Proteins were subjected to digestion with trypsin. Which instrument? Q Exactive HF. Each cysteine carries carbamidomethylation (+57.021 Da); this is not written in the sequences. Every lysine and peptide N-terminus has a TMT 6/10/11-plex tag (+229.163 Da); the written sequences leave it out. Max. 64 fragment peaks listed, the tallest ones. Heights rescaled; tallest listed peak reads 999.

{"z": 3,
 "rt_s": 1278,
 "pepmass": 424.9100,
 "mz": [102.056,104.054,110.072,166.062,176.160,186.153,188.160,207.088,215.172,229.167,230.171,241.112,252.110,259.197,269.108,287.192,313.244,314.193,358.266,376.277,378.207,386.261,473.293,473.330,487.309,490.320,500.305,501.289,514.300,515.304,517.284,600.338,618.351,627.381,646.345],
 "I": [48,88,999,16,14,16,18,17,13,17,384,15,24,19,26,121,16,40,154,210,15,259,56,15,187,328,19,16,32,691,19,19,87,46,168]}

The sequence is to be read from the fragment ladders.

The precursor at m/z 424.9100 with charge 3+ has a neutral mass of 1271.708 Da.

y series (read from the C-terminus; start 19.018, water plus a proton):
y1 376.277: +357.259 = K(+229.16)
y2 490.320: +114.043 = N
y3 627.381: +137.061 = H
From the final y ion to the full peptide (MH+): 645.33 = a stretch that the mass alone does not identify

b-ion ladder, read starting at the N-terminus, from a single proton (1.007):
b1 287.192: +286.185 = G with the terminal +229.16
b2 386.261: +99.069 = V
b3 515.304: +129.043 = E
b4 646.345: +131.041 = M
How far from the last b ion to MH+ minus water? 608.36 = a stretch that the mass alone does not identify

The matched peptide reads GVEMHNK and has a calculated mass of 1271.706 Da.

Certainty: 99%
Assigned peaks:
- 102.056: immonium E
- 104.054: immonium M
- 110.072: immonium H
- 230.171: intact tag
- 241.112: int. MH-CO
- 252.110: int. HN
- 259.197: a1
- 269.108: int. MH
- 287.192: b1
- 314.193: y3^2
- 358.266: a2
- 376.277: y1
- 386.261: b2
- 473.293: y2-NH3
- 487.309: a3
- 490.320: y2
- 515.304: b3
- 618.351: a4
- 627.381: y3
- 646.345: b4